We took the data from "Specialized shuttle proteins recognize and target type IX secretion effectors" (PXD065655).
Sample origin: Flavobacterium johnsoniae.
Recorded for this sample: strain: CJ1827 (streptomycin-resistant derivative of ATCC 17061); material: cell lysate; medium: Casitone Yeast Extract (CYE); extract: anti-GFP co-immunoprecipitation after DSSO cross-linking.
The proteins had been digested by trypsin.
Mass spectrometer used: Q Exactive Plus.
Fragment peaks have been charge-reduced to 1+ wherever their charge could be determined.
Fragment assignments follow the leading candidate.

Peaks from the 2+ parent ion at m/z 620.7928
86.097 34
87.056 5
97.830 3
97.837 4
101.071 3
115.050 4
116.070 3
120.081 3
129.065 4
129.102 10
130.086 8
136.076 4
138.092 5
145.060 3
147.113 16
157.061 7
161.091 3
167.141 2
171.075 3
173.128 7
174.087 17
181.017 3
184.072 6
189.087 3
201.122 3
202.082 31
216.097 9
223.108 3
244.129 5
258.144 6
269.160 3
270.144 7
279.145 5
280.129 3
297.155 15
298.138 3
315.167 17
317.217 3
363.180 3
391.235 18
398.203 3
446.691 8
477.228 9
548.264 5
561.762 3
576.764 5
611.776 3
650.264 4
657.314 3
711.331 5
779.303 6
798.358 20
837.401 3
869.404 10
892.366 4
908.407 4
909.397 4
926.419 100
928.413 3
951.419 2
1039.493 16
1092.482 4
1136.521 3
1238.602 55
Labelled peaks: y1 147.113, y3 363.180, y4 477.228, y5 548.264, y6 711.331, y7 798.358, y8 869.404, y9 926.419, y10 1039.493, b2 202.082, b3 315.167, y1-18 129.102, y1-17 130.086, y2-18 244.129, y9-18 908.407, y9-17 909.397, b2-18 184.072, b3-18 297.155, b3-17 298.138, a1 87.056, a2 174.087, GA-28 internal 101.071, GA internal 129.065, SI-28 internal 173.128, SI internal 201.122, NT internal 216.097, SIG internal 258.144, imm L/I 86.097, imm Y 136.076
Candidates:
1. NSIGASYANTDK [99%]
Theoretical neutral mass: 1239.5731 Da | Precursor mass error: -1.7 ppm | Bonds covered: 9 of 11 | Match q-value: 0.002 | Order not shown by the fragments: N1-S2, T10-D11